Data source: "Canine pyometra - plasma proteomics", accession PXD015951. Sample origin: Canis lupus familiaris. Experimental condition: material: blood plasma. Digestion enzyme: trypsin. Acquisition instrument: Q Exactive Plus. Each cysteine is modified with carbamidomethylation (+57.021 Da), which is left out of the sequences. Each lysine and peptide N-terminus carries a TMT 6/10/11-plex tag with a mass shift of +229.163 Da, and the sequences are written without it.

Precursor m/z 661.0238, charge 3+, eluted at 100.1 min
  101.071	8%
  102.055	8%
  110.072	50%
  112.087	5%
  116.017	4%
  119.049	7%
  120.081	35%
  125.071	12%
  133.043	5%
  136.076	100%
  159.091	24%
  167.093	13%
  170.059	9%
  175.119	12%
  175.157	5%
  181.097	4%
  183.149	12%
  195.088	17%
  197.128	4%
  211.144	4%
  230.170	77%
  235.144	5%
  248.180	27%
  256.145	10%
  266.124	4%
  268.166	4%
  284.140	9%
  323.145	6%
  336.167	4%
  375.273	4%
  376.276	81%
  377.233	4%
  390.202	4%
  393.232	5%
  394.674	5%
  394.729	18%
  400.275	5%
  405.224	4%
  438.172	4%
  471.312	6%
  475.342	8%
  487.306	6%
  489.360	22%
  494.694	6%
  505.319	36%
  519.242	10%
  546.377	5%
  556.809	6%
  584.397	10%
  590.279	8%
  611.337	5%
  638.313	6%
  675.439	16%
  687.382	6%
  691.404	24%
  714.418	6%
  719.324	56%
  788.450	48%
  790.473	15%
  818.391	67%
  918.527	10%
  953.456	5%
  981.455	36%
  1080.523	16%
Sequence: CEAEVYVIPWEK
Probability correct: 99%
Modified residues: only the fixed ones; Molecular formula: C86[13C]8H143N17[15N]2O25S; Mass error: +3.2 ppm; Cleavages seen: 11 of 11; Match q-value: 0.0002; Measured neutral mass: 1980.050 Da
Assignments: E immonium at 102.055, C(cam) immonium at 133.043, Y immonium at 136.076, W immonium at 159.091, internal IP-CO at 183.149, internal IP at 211.144, intact tag at 230.170, internal PW-CO at 256.145, internal PW at 284.140, y1 at 376.276, b1 at 390.202, y4^2 at 394.729, y2-H2O at 487.306, y2 at 505.319, b2 at 519.242, b3 at 590.279, y9-H2O^2 at 687.382, y3 at 691.404, b4 at 719.324, y4 at 788.450, b5 at 818.391, a6 at 953.456, b6 at 981.455, b7 at 1080.523